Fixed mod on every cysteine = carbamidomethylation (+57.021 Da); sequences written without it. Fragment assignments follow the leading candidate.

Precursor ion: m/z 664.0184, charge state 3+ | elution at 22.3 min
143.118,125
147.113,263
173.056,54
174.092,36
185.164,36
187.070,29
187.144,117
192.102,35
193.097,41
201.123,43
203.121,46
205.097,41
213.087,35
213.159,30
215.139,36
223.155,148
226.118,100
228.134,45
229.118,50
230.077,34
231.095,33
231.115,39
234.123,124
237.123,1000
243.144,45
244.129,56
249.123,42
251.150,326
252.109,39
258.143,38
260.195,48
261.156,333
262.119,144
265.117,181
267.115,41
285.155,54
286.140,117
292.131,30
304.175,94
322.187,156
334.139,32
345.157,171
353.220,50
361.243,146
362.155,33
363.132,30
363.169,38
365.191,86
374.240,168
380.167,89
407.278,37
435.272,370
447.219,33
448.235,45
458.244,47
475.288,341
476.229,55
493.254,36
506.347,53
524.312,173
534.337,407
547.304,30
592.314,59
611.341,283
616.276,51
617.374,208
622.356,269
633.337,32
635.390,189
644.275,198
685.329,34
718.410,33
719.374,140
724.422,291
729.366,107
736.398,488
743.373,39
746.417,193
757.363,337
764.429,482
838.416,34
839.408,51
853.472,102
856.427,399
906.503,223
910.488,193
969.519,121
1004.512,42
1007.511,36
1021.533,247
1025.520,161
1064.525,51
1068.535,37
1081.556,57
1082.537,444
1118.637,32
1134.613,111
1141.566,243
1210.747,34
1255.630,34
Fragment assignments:
y1 +K	147.113
y2 +N	261.156
y3 +L	374.240
y4 +T	475.288
y5 +F	622.356
y6 +N	736.398
y8 +GI	906.503
y9 +D	1021.533
y10 +L	1134.613
b2 +TY	265.117
b5 +QNH	644.275
b6 +L	757.363
b7 +V	856.427
b8 +L	969.519
b10 +DG	1141.566
y2-18	243.144
y2-17	244.129
y6-17	719.374
y9-17	1004.512
b7-18	838.416
b7-17	839.408
a2	237.123
a5	616.276
a6	729.366
internal DG	173.056
internal LV-28	185.164
internal TL-28	187.144
internal LD-28	201.123
internal LV	213.159
internal TL	215.139
internal HL-28	223.155
internal IN	228.134
internal LD	229.118
internal FT-18	231.115
internal NF-28	234.123
internal FT	249.123
internal HL	251.150
internal NH	252.109
internal NF	262.119
internal GIN	285.155
internal LDG	286.140
internal YQ	292.131
internal NFT-18	345.157
internal NFT	363.169
internal NHL	365.191
internal QNH	380.167
internal QNHL	493.254
Putative IDs:
1. TYQNHLVLDGINFTLNK, 99%
Mods: none
Molecular formula: C90H140N24O27
Calculated mass: 1989.0320 Da
Precursor mass error: +0.7 ppm
Bond coverage: 13 of 16
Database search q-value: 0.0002
Residues whose order the peaks leave open: T1-Y2, Q3-H5

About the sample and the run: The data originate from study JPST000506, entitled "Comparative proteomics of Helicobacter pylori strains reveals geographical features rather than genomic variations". Proteolysis: trypsin.